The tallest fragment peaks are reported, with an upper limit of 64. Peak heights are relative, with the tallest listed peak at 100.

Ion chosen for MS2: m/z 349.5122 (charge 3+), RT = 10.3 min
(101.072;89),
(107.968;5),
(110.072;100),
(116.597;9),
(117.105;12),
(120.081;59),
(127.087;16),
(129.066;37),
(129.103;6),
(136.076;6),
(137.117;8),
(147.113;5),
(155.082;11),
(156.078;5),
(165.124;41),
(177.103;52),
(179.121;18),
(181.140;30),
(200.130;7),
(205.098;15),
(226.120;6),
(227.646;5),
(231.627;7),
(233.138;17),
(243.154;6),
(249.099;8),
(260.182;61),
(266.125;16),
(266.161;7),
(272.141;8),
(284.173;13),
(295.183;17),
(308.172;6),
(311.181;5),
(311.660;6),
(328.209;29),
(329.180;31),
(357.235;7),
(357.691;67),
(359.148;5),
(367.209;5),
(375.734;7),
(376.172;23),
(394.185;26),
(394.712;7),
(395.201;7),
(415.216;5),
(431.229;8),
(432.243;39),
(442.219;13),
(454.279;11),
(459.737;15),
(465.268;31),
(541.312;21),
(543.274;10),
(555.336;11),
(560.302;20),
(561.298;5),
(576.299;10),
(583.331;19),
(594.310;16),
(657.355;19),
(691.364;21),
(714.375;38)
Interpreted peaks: 110.072 is H immonium | 101.072 is a(2) | 357.691 is y(6)++ | 120.081 is F immonium | 177.103 is int. GF-CO | 432.243 is y(3) | 714.375 is y(6) | 129.066 is b(2) | 329.180 is y(5)++ | 181.140 is y(1) | 560.302 is y(4) | 657.355 is y(5) | 295.183 is y(2) | 127.087 is int. GP-CO | 266.125 is int. QH | 205.098 is int. GF | 459.737 is y(8)++ | 155.082 is int. GP | 543.274 is y(4)-NH3 | 272.141 is y(4)-NH3++ | 431.229 is y(7)++ | 226.120 is int. PQ | 415.216 is y(3)-NH3
Assignment: GAGFGPQHNR(+6)
Reliability: almost certain
Precursor error: -0.1 ppm
Matched intensity: 57%
Protein's organism: Homo sapiens
Precursor neutral mass: 1045.515 Da
Order not shown by the fragments: G1-A2

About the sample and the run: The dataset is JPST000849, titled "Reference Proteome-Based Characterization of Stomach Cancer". The sample analysed here came from Homo sapiens. Recorded for this sample: strain: SNU-16; material: cells; health: stomach cancer; fraction: fraction 6. For digestion, trypsin was used. The instrument in this experiment was Q Exactive; ions were fragmented by HCD.